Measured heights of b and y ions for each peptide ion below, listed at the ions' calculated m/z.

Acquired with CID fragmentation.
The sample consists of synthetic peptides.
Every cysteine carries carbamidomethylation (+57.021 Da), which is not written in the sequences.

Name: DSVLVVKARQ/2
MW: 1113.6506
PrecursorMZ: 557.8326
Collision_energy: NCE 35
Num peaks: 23
203.066 31 b2
301.193 62 y5(2+)
302.135 234 b3
303.178 94 y2
350.727 78 y6(2+)
371.229 31 b7(2+)
374.215 359 y3
406.747 16 b8(2+)
407.269 453 y7(2+)
415.219 328 b4
456.803 219 y8(2+)
484.798 999 b9(2+)
500.319 500 y9(2+)
502.310 500 y4
514.287 265 b5
601.378 921 y5
613.356 78 b6
700.446 734 y6
741.451 31 b7
812.488 62 b8
813.531 312 y7
912.599 31 y8
968.589 62 b9

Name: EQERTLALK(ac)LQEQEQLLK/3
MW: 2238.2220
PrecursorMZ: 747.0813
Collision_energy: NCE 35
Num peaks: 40
258.108 20 b2
260.197 80 y2
272.130 20 b4(2+)
373.281 120 y3
379.196 10 b6(2+)
414.714 40 b7(2+)
444.245 20 y7(2+)
471.256 30 b8(2+)
501.340 180 y4
508.275 90 y8(2+)
543.252 120 b4
556.309 400 b9(2+)
564.817 180 y9(2+)
612.851 180 b10(2+)
630.382 160 y5
644.300 100 b5
649.869 140 y10(2+)
676.880 320 b11(2+)
706.411 90 y11(2+)
741.402 60 b12(2+)
757.384 80 b6
758.441 160 y6
798.472 90 y13(2+)
805.431 130 b13(2+)
828.421 110 b7
848.996 70 y14(2+)
869.952 150 b14(2+)
887.483 280 y7
927.046 110 y15(2+)
933.981 180 b15(2+)
941.505 310 b8
990.523 559 b16(2+)
991.568 210 y16(2+)
1015.542 290 y8
1047.066 999 b17(2+)
1055.597 30 y17(2+)
1111.611 130 b9
1128.626 140 y9
1224.695 60 b10
1298.731 30 y10

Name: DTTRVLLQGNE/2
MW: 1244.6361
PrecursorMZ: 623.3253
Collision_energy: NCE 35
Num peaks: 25
217.082 50 b2
262.103 50 y2
318.130 20 b3
319.125 230 y3
343.695 10 b6(2+)
400.237 30 b7(2+)
447.183 519 y4
464.267 100 b8(2+)
464.764 50 y8(2+)
474.231 120 b4
492.777 210 b9(2+)
515.288 60 y9(2+)
549.799 609 b10(2+)
560.267 579 y5
565.812 280 y10(2+)
573.299 200 b5
673.352 120 y6
686.383 859 b6
772.420 60 y7
799.467 999 b7
927.526 909 b8
928.521 400 y8
984.547 150 b9
1029.569 20 y9
1098.590 160 b10

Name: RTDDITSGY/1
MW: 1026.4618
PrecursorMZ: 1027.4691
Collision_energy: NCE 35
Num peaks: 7
373.183 370 b3
427.182 20 y4
488.210 999 b4
601.294 100 b5
702.342 40 b6
789.374 80 b7
846.395 200 b8

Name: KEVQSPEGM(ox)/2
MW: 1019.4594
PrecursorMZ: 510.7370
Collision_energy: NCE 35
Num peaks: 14
166.053 60 y1
223.075 160 y2
258.145 50 b2
352.117 30 y3
357.213 250 b3
449.170 969 y4
485.272 719 b4
536.202 999 y5
572.304 719 b5
664.261 240 y6
669.357 30 b6
763.329 110 y7
798.399 310 b7
855.421 150 b8

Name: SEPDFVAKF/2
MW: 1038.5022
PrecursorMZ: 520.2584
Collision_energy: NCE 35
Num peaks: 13
166.086 40 y1
217.082 200 b2
294.181 30 y2
365.218 20 y3
412.221 999 y7(2+)
437.719 50 b8(2+)
464.287 20 y4
576.230 10 b5
611.355 20 y5
675.298 30 b6
746.336 60 b7
823.435 599 y7
874.430 100 b8

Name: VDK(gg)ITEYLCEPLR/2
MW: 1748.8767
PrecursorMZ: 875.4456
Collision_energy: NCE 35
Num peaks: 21
385.256 280 y3
457.241 150 b3
514.298 190 y4
540.263 20 y8(2+)
570.325 290 b4
671.372 210 b5
674.329 529 y5
768.398 390 y11(2+)
787.413 440 y6
788.390 110 b12(2+)
800.415 210 b6
825.911 100 y12(2+)
950.476 509 y7
963.478 180 b7
1076.562 250 b8
1079.519 310 y8
1180.567 999 y9
1236.593 130 b9
1293.651 280 y10
1365.635 210 b10
1575.772 50 b12

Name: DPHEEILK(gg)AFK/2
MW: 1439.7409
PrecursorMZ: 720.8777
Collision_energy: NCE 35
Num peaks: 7
365.218 10 y3
607.356 20 y4
614.838 539 y9(2+)
663.364 999 y10(2+)
834.399 10 b7
962.567 20 y7
1091.609 30 y8

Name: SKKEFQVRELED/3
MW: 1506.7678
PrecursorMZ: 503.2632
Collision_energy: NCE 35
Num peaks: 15
216.134 24 b2
263.087 24 y2
344.229 12 b3
374.703 24 b6(2+)
424.237 35 b7(2+)
473.272 47 b4
518.259 12 y8(2+)
566.809 59 b9(2+)
582.780 106 y9(2+)
620.340 24 b5
623.351 540 b10(2+)
646.828 141 y10(2+)
661.315 47 y5
687.872 999 b11(2+)
760.384 47 y6

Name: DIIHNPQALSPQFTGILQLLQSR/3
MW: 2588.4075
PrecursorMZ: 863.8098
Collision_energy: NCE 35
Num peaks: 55
262.151 134 y2
297.156 37 b5(2+)
345.682 24 b6(2+)
372.722 37 y6(2+)
390.210 341 y3
409.711 24 b7(2+)
429.264 110 y7(2+)
479.261 37 b4
485.806 12 y8(2+)
501.772 73 b9(2+)
503.294 475 y4
514.317 49 y9(2+)
545.288 73 b10(2+)
564.840 49 y10(2+)
593.304 97 b5
616.378 329 y5
638.375 49 y11(2+)
657.844 49 b12(2+)
690.357 24 b6
702.404 85 y12(2+)
731.378 158 b13(2+)
744.436 402 y6
750.930 719 y13(2+)
781.902 85 b14(2+)
794.446 658 y14(2+)
810.412 146 b15(2+)
818.416 207 b7
857.520 305 y7
866.954 24 b16(2+)
886.507 61 y16(2+)
889.453 61 b8
923.497 305 b17(2+)
950.536 134 y17(2+)
970.604 146 y8
987.526 378 b18(2+)
999.063 85 y18(2+)
1002.537 463 b9
1027.626 256 y9
1044.068 792 b19(2+)
1056.084 37 y19(2+)
1089.569 439 b10
1100.610 999 b20(2+)
1124.614 49 y20(2+)
1128.674 97 y10
1164.639 731 b21(2+)
1181.156 97 y21(2+)
1186.621 12 b11
1208.155 85 b22(2+)
1275.742 37 y11
1314.680 61 b12
1403.801 12 y12
1461.749 37 b13
1500.853 24 y13
1587.885 61 y14
1732.902 12 b16

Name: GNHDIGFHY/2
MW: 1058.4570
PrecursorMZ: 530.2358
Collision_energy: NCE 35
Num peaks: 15
309.131 61 b3
319.140 212 y2
424.158 272 b4
439.699 999 b8(2+)
444.704 984 y7(2+)
466.208 30 y3
501.725 61 y8(2+)
523.230 197 y4
537.242 45 b5
594.263 30 b6
636.314 272 y5
741.331 182 b7
751.341 288 y6
878.390 30 b8
888.400 61 y7

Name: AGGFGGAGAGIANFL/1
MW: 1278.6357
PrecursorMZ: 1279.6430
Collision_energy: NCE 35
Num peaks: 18
518.236 20 b7
575.257 20 b8
577.334 10 y5
634.356 70 y6
646.294 80 b9
703.316 40 b10
705.393 60 y7
762.414 280 y8
816.400 430 b11
833.452 110 y9
887.437 290 b12
890.473 120 y10
947.495 230 y11
1001.480 380 b13
1094.563 80 y12
1148.548 999 b14
1151.584 250 y13
1208.606 20 y14